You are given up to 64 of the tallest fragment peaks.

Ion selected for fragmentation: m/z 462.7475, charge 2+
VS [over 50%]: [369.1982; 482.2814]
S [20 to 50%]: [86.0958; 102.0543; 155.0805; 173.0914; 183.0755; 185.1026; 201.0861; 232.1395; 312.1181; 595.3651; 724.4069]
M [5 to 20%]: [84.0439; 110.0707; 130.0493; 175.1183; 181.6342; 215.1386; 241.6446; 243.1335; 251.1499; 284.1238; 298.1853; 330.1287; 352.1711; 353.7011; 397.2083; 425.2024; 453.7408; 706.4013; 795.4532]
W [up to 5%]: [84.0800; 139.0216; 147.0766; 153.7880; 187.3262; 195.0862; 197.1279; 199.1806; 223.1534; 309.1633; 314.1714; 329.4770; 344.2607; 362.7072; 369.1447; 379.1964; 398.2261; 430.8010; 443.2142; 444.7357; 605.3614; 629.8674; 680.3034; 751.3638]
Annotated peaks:
* 369.1982 = y3
* 482.2814 = y4
* 86.0958 = Imm-L/I
* 595.3651 = y5
* 232.1395 = y2
* 173.0914 = a2
* 724.4069 = y6
* 102.0543 = a1
* 183.0755 = b2-H2O
* 312.1181 = b3-H2O
* 201.0861 = b2
* 453.7408 = precursor-H2O 2+
* 175.1183 = y1
* 330.1287 = b3
* 110.0707 = Imm-H
* 353.7011 = y6-H2O 2+
* 352.1711 = y3-NH3
* 84.0439 = Imm-E-H2O
* 241.6446 = y4 2+
* 243.1335 = internal EL
* 298.1853 = y5 2+
* 706.4013 = y6-H2O
* 425.2024 = b4-H2O
* 215.1386 = internal EL-CO
* 251.1499 = internal IH
* 362.7072 = y6 2+
* 223.1534 = internal IH-CO
* 195.0862 = internal HG
* 398.2261 = y7 2+
* 314.1714 = internal AEL
* 443.2142 = b4
Candidate sequences:
- EAELIHGR (prob. 0.99)
Modified residues: none
Molecular formula: C39H65N13O13
Monoisotopic mass: 923.4825 Da
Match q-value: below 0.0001
Neutral mass: 923.480 Da

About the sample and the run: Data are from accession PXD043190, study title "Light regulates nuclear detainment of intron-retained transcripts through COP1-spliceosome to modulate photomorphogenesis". Sample species: Arabidopsis thaliana. Sample conditions: genotype: DCS2 overexpression (YFP tag); treatment: immunoprecipitation bait DCS2 (YFP tag). Enzyme: trypsin. Instrument and fragmentation method: Orbitrap Fusion, HCD.